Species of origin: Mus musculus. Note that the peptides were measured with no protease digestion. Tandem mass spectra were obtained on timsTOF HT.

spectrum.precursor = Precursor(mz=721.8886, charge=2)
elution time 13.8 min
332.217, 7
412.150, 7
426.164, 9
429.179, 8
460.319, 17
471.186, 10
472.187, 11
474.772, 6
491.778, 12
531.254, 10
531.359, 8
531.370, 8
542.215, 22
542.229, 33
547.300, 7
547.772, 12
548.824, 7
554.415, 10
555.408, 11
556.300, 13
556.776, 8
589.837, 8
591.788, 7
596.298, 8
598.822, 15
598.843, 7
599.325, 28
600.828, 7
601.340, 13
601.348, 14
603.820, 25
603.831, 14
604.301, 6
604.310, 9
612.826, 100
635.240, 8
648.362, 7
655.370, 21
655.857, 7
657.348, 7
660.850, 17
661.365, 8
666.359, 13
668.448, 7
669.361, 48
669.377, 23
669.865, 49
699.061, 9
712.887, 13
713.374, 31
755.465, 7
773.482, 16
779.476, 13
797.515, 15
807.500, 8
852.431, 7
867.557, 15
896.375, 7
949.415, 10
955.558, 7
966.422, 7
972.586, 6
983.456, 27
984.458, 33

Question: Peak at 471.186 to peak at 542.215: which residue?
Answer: Delta = 71.029; match: alanine (A) (residue mass 71.037).

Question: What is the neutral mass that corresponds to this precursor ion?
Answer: A neutral mass of 1441.763 Da follows from (m/z − 1.00728) × 2.

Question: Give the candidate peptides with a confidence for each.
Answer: (+42.01)-AENNAQNKAKLIS
ID confidence: 99%

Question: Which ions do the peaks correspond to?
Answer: y3+ 332.217 | y4+ 460.319 | b4+ 471.186 | y5+ 531.359 | b5+ 542.215 | b10-NH3++ 547.772 | y11++ 600.828 | b11-H2O++ 603.820 | b11-NH3++ 604.310 | b11++ 612.826 | b12-NH3++ 660.850 | b12++ 669.361 | b12++ 13C 669.865 | p-H2O++ 712.887 | p-NH3++ 713.374 | y7-H2O+ 755.465 | y7+ 773.482 | y9-NH3+ 955.558 | b9-NH3+ 966.422 | y9+ 972.586 | b9+ 983.456